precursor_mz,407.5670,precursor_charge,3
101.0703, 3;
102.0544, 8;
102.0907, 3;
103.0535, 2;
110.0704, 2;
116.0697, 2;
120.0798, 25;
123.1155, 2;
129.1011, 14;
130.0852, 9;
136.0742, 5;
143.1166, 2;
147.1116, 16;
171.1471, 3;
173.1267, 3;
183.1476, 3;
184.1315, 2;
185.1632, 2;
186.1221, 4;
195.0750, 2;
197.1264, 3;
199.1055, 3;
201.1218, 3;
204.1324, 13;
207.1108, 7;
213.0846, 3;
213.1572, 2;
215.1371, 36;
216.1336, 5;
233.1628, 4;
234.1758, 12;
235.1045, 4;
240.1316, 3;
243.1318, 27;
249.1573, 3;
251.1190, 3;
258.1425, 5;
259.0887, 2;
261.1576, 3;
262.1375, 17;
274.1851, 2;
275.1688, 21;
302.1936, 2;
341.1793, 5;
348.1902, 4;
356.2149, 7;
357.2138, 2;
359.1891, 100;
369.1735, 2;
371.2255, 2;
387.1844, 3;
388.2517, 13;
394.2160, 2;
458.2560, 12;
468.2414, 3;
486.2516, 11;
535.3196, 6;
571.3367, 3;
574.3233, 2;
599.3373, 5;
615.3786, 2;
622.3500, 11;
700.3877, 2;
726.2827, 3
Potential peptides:
  KEEVLSFIAGK [very strong, 99%]
Elemental formula: C56H93N13O17 | Calculated monoisotopic mass: 1219.6812 Da | Precursor mass error: -1.7 ppm | Share of listed intensity explained: 65% | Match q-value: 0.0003 | Protein match: Carbohydrate kinase (GXM18_10585, A0ABX6J9F6) | Position in protein: 312-322 | Measured neutral mass: 1219.679 Da | Residues whose order the peaks leave open: K1-E2
Interpreted peaks:
a3 359.19
Imm-F 120.08
y3 275.17
y1 147.11
y1-H2O 129.10
y4 388.25
y2 204.13
a4 458.26
b4 486.25
y6 622.35
y1-NH3 130.09
Imm-E 102.05
internal SF-CO 207.11
y5 535.32
b2 258.14
b5 599.34
internal FI-CO 233.16
internal SF 235.10
y2-H2O 186.12
internal LSF 348.19
b2-H2O 240.13
internal LS 201.12
internal LS-CO 173.13
internal FI 261.16
a5 571.34
b4-H2O 468.24
b3 387.18
internal VL-CO 185.16
internal VL 213.16
y4-NH3 371.23
b3-H2O 369.17
internal EE 259.09

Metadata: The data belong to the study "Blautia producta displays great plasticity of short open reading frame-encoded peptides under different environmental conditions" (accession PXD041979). The sample was prepared from Blautia producta ATCC 27340 = DSM 2950. Experimental condition: strain: DSM 2950; genome: CP039126; material: cells; time: exponential phase; medium: YCFA; extract: low-molecular-weight fraction, basic depletion (ACN/TEAB). The sample was digested using trypsin. Fragmentation method: HCD.